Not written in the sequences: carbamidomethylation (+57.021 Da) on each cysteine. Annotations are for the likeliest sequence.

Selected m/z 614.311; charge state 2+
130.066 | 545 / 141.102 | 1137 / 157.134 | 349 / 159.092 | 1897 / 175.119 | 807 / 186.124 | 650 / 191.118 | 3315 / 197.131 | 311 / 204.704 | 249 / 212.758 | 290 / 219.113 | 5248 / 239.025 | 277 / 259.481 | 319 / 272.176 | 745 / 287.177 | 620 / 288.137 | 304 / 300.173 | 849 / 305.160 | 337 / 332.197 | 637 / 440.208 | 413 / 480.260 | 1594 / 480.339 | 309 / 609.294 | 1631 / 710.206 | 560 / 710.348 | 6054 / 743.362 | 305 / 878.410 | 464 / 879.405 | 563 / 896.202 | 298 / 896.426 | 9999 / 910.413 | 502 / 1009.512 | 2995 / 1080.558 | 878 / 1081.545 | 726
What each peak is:
175.119	y1
480.260	y4
609.294	y5
710.348	y6
896.426	y7
1009.512	y8
1080.558	y9
219.113	b2
332.197	b3
305.160	y2-NH3
878.410	y7-H2O
879.405	y7-NH3
440.208	y7-NH3²⁺
191.118	a2
272.176	internal IW-CO
288.137	internal WT
300.173	internal IW
159.092	W immonium
First choice: FAIWTESAFR (99%)
PTMs: none | Monoisotopic mass: 1226.6084 Da | Bonds covered: 7 of 9 | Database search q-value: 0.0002 | Taxon: Ramazzottius varieornatus

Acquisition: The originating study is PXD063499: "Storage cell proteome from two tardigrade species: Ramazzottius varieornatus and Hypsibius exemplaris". The study covers Ramazzottius varieornatus and Hypsibius exemplaris. Experimental condition: material: storage cells; treatment: starved 48 h. The sample was digested using trypsin. Instrument = Orbitrap Exploris 480; fragmentation = HCD.